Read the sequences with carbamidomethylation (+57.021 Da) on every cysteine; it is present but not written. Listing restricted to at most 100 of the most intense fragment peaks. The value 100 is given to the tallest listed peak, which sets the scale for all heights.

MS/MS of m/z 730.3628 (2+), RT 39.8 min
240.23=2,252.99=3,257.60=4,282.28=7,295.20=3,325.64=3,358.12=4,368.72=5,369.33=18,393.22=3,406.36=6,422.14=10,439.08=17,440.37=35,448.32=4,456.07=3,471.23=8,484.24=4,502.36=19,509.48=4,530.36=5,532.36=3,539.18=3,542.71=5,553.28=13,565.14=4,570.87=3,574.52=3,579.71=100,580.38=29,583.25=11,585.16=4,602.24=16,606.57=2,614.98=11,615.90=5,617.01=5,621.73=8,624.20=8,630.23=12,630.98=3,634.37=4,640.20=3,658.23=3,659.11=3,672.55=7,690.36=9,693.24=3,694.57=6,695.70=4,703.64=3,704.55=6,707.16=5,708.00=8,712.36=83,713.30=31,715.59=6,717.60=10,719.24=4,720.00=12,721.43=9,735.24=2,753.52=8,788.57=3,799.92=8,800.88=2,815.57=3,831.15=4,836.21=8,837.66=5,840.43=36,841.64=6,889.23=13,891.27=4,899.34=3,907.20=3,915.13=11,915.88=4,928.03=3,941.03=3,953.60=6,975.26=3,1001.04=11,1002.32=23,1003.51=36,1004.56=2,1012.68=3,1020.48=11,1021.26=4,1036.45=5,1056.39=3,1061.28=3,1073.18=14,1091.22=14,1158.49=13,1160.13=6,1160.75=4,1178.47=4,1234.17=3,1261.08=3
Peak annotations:
y2	282.28
y3	369.33
y4	440.37
y5	553.28
y6	624.20
y7	753.52
y8	840.43
y9	1003.51
y9^2	502.36
y11^2	630.23
b6	707.16
b7	836.21
b9	1020.48
b11	1178.47
y4-18	422.14
b4-18	439.08
b5-18	602.24
b6-17	690.36
b8-18	889.23
b9-18	1002.32
precursor-18^2	721.43
y9 isotope	1004.56
First choice: EAQQYSEALASTR[Label:13C(6)]
Confidence: 99%
PTMs: a heavy SILAC label on R13 | Molecular formula: C54[13C]6H96N18O24 | Intensity explained: 34% | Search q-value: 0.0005 | Precursor neutral mass: 1458.711 Da

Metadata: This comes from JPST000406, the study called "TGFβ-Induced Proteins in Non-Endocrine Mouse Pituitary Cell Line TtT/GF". Sample organism: Mus musculus. Sample details: strain: TtT/GF; material: cultured cells; silac mix: vehicle (light) and SB431542 TGFβ receptor I inhibitor (heavy); fraction: fraction 2. Digestion: trypsin. The data come from LTQ Orbitrap. Fragments were measured at unit resolution, so match them within 0.5 m/z.